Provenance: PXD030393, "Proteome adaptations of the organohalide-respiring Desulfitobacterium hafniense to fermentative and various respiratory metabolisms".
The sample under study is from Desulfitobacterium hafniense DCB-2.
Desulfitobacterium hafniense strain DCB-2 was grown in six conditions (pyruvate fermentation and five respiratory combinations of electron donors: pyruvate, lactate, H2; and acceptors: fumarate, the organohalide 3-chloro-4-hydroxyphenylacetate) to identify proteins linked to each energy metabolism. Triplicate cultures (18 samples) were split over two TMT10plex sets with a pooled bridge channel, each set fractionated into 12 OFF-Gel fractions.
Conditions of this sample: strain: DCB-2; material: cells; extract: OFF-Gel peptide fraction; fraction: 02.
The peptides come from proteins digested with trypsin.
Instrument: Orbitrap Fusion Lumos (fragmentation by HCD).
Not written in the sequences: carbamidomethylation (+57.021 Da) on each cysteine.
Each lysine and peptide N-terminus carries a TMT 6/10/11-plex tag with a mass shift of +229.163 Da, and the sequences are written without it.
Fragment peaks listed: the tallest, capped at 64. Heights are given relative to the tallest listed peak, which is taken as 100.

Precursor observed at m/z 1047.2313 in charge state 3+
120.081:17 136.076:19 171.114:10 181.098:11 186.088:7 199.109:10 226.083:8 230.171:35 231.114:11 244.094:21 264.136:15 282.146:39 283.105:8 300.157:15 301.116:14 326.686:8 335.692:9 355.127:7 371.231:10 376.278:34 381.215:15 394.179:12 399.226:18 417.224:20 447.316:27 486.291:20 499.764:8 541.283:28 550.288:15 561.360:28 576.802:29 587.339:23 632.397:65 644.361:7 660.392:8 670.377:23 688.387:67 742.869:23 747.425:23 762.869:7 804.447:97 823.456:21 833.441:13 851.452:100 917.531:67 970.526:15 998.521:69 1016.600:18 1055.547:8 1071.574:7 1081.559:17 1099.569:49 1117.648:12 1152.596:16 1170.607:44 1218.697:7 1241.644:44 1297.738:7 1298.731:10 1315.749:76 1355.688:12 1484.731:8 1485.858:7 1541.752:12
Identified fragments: 376.278 = y1, 447.316 = y2, 561.360 = y3, 632.397 = y4, 747.425 = y5, 804.447 = y6, 917.531 = y7, 1016.600 = y8, 1117.648 = y9, 1218.697 = y10, 1315.749 = y11, 1485.858 = y13, 486.291 = b3, 587.339 = b4, 688.387 = b5, 851.452 = b6, 998.521 = b7, 1099.569 = b8, 1170.607 = b9, 1241.644 = b10, 1355.688 = b11, 1484.731 = b12, 1541.752 = b13, 1297.738 = y11-H2O, 1298.731 = y11-NH3, 670.377 = b5-H2O, 833.441 = b6-H2O, 1081.559 = b8-H2O, 1152.596 = b9-H2O, 660.392 = a5, 823.456 = a6, 970.526 = a7, 1071.574 = a8, 171.114 = int. GI, 181.098 = int. PT-H2O, 186.088 = int. GQ, 199.109 = int. PT, 226.083 = int. NE-H2O, 244.094 = int. NE, 282.146 = int. EGI-H2O, 283.105 = int. NEG-H2O, 300.157 = int. EGI, 301.116 = int. NEG, 371.231 = int. TVIG, 399.226 = int. PTTV, 120.081 = immonium F, 136.076 = immonium Y, 230.171 = intact tag
Candidate: AGQTTYFTAANEGIGLPTTVIGDANAK, probability 99%
Mods: only the fixed ones; Theoretical neutral mass: 3138.6603 Da; Share of listed intensity explained: 85%; Bond coverage: 23 of 26; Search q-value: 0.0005; Protein's organism: Desulfitobacterium hafniense; Cleavage: one end was not made by the enzyme